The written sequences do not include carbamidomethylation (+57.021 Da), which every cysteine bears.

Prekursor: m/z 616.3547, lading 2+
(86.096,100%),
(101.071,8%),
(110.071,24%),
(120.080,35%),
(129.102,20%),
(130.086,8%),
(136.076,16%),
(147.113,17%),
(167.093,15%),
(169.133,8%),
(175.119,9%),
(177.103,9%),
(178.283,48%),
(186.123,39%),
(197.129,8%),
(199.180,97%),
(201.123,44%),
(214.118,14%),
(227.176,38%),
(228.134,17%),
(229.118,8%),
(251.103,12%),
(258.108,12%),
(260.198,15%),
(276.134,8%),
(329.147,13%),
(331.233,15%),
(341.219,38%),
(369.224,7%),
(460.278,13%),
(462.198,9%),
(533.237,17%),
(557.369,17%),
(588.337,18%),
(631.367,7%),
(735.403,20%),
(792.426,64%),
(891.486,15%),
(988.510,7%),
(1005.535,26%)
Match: LLNVGFQEALK
Reliability: almost certain
Backbone bonds with an ion: 9 of 10 | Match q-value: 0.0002 | Protein: Beta-1,4-galactosyltransferase 1 (B4GALT1, P15291) | Location: 227-237 | Species: Homo sapiens | Precursor neutral mass: 1230.695 Da
Interpreted peaks: imm L/I at 86.096, imm Q at 101.071, imm F at 120.080, y1-H2O at 129.102, y1-NH3 at 130.086, y1 at 147.113, int NV-CO at 186.123, a2 at 199.180, int NV at 214.118, b2 at 227.176, int LN at 228.134, int QE at 258.108, y2 at 260.198, int FQ at 276.134, int QEA at 329.147, y3 at 331.233, b3 at 341.219, y4 at 460.278, int GFQE at 462.198, y5 at 588.337, y6 at 735.403, y7 at 792.426, y8 at 891.486, y9-NH3 at 988.510, y9 at 1005.535

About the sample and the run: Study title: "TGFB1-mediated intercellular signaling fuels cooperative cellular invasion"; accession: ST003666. Material from Homo sapiens was analysed. Sample details: material: conditioned medium; strain: follower subpopulation. Proteolytic enzyme: trypsin. The spectra come from Thermo Orbitrap Fusion Lumos Tribrid, and fragmentation was by HCD.